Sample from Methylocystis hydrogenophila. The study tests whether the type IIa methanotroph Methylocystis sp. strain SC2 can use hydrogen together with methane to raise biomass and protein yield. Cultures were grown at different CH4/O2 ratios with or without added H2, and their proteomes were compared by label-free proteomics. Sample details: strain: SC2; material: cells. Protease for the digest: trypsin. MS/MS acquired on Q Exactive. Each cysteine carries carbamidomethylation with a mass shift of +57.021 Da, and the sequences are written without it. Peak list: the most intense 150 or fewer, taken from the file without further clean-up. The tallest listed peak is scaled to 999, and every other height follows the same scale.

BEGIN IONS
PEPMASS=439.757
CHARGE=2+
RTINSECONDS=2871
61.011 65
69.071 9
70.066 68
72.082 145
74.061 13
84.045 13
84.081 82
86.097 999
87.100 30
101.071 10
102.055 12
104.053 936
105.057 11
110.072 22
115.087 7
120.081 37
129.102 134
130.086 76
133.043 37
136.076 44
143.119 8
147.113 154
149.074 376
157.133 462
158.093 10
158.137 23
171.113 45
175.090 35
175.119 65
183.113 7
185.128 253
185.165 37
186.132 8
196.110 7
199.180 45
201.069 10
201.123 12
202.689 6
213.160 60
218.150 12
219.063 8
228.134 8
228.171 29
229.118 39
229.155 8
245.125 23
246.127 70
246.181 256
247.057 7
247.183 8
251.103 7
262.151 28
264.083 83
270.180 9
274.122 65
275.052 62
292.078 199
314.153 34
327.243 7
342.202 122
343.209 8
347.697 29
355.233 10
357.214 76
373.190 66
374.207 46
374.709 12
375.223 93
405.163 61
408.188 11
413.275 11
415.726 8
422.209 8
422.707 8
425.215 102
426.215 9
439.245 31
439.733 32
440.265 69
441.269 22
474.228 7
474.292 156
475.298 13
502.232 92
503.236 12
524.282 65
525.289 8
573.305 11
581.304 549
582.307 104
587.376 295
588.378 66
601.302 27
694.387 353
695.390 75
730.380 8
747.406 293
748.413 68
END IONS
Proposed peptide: ALIGVYSR (0.99)
Mods: none; Theoretical neutral mass: 877.5022 Da; Intensity explained: 41%; Cleavages seen: 6 of 7; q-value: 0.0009; Residues whose order the peaks leave open: A1-L2
Interpreted peaks: imm. L/I 86.097 | y5 581.304 | a2 157.133 | y6 694.387 | b2 185.128 | imm. V 72.082 | y5 iso1 582.307 | y3 425.215 | y6 iso1 695.390 | y1 175.119 | y4 524.282 | internal IG 171.113 | imm. Y 136.076 | imm. L/I iso1 87.100 | y6²⁺ 347.697 | y2 262.151 | y2-NH3 245.125 | a2 iso1 158.137 | y3-NH3 408.188 | b4 355.233 | y1-NH3 158.093 | internal IGV 270.180 | y3 iso1 426.215 | b2 iso1 186.132 | internal IG-CO 143.119 | y4 iso1 525.289 | internal YS 251.103
Likely also present: MCLVEVK (2+, m/z 439.73): y1 147.113 | y2 246.181 | b2 292.078 | y3 375.223 | b3 405.163 | y4 474.292 | y5 587.376 | y6 747.406